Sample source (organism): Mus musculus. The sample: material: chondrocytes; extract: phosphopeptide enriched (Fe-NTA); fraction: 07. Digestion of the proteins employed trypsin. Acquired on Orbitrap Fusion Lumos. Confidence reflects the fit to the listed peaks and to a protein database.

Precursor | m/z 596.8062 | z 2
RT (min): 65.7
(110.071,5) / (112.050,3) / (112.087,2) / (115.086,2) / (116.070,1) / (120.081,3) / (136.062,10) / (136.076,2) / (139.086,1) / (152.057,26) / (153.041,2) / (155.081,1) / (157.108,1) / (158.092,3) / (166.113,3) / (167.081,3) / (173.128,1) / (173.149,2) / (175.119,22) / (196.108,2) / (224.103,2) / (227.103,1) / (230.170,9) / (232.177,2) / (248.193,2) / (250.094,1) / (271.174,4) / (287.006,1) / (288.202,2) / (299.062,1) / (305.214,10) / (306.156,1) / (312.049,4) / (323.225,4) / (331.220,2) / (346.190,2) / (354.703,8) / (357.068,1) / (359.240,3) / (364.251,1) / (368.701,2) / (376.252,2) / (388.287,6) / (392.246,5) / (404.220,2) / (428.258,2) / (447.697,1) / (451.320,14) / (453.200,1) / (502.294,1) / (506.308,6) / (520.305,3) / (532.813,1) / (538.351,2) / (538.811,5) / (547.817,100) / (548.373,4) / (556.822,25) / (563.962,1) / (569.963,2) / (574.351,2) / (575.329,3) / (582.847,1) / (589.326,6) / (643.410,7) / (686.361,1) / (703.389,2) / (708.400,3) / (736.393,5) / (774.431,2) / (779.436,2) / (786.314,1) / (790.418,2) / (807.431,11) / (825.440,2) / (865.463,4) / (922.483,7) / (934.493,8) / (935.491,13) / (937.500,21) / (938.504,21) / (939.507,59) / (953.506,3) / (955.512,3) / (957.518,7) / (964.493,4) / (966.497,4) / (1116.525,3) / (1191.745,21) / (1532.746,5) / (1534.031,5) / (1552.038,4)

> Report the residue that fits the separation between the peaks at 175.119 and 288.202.
Taking the difference yields 113.083, in agreement with leucine or isoleucine (L/I), residue mass 113.084.

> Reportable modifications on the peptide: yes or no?
Yes, the peptide is modified: a TMTpro tag on the N-terminus and phosphorylation on S3.

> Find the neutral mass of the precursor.
Take the m/z, subtract 1.00728, multiply what remains by 2, and you get 1191.598 Da.

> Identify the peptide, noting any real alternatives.
1) [+304.2071]-SQS[+79.9663]FALR | 99%

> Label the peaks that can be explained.
175.119 y(1), 288.202 y(2), 359.240 y(3), 506.308 y(4), 392.246 b(1), 520.305 b(2), 157.108 y(1)-H2O, 158.092 y(1)-NH3, 271.174 y(2)-NH3, 575.329 y(5)-H3PO4, 703.389 y(6)-H3PO4, 502.294 b(2)-H2O, 589.326 b(3)-H3PO4, 736.393 b(4)-H3PO4, 807.431 b(5)-H3PO4, 364.251 a(1), 547.817 prec-H3PO4^2, 112.087 imm(R-NH3), 120.081 imm(F), 305.214 intact tag

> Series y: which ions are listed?
y1, y2, y3 and y4.

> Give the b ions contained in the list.
b1 and b2.

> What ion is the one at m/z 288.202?
Ion y(2) is the peak at m/z 288.202: the last 2 residues (LR), charge 1+.